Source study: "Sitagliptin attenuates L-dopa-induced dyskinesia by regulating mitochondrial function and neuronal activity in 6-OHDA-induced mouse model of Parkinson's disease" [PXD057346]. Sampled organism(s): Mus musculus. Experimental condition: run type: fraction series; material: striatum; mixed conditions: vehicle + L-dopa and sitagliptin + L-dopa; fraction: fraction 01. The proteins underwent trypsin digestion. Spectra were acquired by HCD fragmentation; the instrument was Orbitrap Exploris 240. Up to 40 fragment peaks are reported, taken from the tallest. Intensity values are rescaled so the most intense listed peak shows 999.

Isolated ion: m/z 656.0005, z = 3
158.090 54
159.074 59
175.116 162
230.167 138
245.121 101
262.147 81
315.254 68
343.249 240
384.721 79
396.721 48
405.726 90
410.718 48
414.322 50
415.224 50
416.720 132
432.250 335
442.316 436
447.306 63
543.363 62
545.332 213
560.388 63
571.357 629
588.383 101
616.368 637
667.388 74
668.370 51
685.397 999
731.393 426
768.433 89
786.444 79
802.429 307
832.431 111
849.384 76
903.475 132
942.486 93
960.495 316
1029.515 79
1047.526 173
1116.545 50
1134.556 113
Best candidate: [+229.1629]-LVENM[+15.9949]SSGTADALGLSR
Estimated confidence: firm
PTMs: a TMT 6/10/11-plex tag on the N-terminus and oxidation on M5 | Elemental formula: C78[13C]4H141N22[15N]O30S | Calculated monoisotopic mass: 1965.0040 Da | Error: -12.4 ppm | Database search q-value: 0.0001 | Measured neutral mass: 1964.980 Da | Order not fixed by the main ion series: G14-L15
Labelled peaks:
m/z 175.12: y1
m/z 262.15: y2
m/z 432.25: y4
m/z 545.33: y5
m/z 616.37: y6
m/z 731.39: y7
m/z 802.43: y8
m/z 903.48: y9
m/z 960.50: y10
m/z 1047.53: y11
m/z 1134.56: y12
m/z 343.25: b1
m/z 442.32: b2
m/z 571.36: b3
m/z 685.40: b4
m/z 832.43: b5
m/z 158.09: y1-17
m/z 245.12: y2-17
m/z 415.22: y4-17
m/z 942.49: y10-18
m/z 1029.52: y11-18
m/z 1116.55: y12-18
m/z 667.39: b4-18
m/z 668.37: b4-17
m/z 768.43: b5-64
m/z 315.25: a1
m/z 414.32: a2
m/z 543.36: a3
m/z 159.07: int(GT)
m/z 230.17: cleaved tag